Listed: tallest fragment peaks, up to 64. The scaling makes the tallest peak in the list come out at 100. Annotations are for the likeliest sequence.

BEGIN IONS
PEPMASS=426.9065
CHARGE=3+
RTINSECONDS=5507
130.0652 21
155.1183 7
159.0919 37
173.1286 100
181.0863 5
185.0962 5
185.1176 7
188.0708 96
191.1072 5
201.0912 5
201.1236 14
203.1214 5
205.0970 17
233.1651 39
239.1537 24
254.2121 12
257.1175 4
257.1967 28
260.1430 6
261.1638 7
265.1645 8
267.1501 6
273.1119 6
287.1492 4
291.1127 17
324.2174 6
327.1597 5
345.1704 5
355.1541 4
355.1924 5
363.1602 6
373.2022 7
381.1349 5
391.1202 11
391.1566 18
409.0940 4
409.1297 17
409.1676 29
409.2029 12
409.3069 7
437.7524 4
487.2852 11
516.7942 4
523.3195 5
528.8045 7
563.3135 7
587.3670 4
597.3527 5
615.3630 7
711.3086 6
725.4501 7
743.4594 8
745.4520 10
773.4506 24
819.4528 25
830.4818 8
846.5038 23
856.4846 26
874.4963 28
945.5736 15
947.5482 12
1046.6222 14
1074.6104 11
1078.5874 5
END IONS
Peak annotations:
mz,ion
205.0970,y1+ +W
819.4528,y6+
947.5482,y7+ +K
1078.5874,y8+ +M
201.1236,b2+ +TV
487.2852,b8++
1074.6104,b9+ +T
528.8045,b9-H2O++
173.1286,a2+
1046.6222,a9+
563.3135,MKFR internal
159.0919,immonium W
First choice: TVMKFRPLTW
Confidence: 0.99
Modified residues: none; Elemental formula: C61H95N15O13S; Mass error: +1.7 ppm; Backbone bonds with an ion: 5 of 9; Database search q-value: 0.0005; Measured neutral mass: 1277.698 Da

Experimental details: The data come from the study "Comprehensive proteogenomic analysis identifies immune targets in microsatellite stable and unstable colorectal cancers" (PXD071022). Sample species: Homo sapiens. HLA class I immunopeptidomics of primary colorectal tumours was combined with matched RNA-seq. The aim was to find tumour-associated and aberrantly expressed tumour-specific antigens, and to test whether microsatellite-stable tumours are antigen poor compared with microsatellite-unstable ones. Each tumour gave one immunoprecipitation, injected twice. The sample: material: primary tumor tissue (large intestine); clinical group: colorectal adenocarcinoma; extract: HLA class I peptides (W6/32 immunoprecipitation). Peptides analyzed as is, no protease digest. Measured on Orbitrap Ascend.